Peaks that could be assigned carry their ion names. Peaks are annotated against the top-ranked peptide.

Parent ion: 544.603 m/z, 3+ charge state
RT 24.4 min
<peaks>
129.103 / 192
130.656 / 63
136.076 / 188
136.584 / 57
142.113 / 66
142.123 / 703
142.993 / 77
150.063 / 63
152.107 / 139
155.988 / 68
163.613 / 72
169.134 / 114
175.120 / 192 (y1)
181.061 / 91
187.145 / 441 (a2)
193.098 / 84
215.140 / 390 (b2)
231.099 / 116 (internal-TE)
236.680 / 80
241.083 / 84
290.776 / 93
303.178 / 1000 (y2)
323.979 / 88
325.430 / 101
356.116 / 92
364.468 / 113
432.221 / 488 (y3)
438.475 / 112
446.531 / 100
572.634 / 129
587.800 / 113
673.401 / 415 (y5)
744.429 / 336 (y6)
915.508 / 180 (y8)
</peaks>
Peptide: LTEDEEGNAKLQ(+0.98)QR, probability 85%; LTEDEEGNAKLQQ(+0.98)R, probability 10%
Positional isomers that this scan does not fully resolve.
Molecular formula: C66H110N20O28
Calculated mass: 1630.7798 Da
Bond coverage: 7 of 13
Species: Homo sapiens
Measured neutral mass: 1630.787 Da
Order taken from the database: L1-T2, E3-E6, G7-N8, K10-L11

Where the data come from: The sample comes from Homo sapiens. Protease for the digest: trypsin. The technique used to fragment the peptides was HCD.